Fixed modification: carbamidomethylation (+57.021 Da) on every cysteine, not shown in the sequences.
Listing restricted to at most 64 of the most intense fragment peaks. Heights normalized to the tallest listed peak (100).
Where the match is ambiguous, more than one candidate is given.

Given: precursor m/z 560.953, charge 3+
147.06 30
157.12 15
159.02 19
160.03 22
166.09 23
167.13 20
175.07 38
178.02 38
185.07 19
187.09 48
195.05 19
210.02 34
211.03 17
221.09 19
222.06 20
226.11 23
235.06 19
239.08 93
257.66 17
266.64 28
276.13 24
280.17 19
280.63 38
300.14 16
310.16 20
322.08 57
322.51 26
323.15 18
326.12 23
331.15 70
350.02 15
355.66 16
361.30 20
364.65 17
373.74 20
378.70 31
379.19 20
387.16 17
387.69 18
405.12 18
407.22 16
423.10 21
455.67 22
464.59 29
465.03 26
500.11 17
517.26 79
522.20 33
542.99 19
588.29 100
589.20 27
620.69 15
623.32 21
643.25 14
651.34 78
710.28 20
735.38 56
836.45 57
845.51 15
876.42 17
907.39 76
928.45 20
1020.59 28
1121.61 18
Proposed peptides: {"THSPHTLATFAGVGER": "almost certain"}
Modified residues: none
Molecular formula: C73H113N23O23
Intensity explained: 46%
Cleavages seen: 11 of 15
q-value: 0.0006
Interpreted peaks:
- y1, 175.07
- y3, 361.30
- y5, 517.26
- y6, 588.29
- y7, 735.38
- y8, 836.45
- y9, 907.39
- y10, 1020.59
- y11, 1121.61
- b2, 239.08
- b3, 326.12
- b5++, 280.63
- b6++, 331.15
- b7++, 387.69
- b8, 845.51
- y1-H2O, 157.12
- b2-H2O, 221.09
- b4-H2O, 405.12
- b6-H2O, 643.25
- b9-H2O, 928.45
- b4 or b8++, 423.10
- y6 isotope, 589.20

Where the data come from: Cleaved with trypsin. Fragmentation | HCD. The fragment scans are low resolution (about ±0.5 m/z).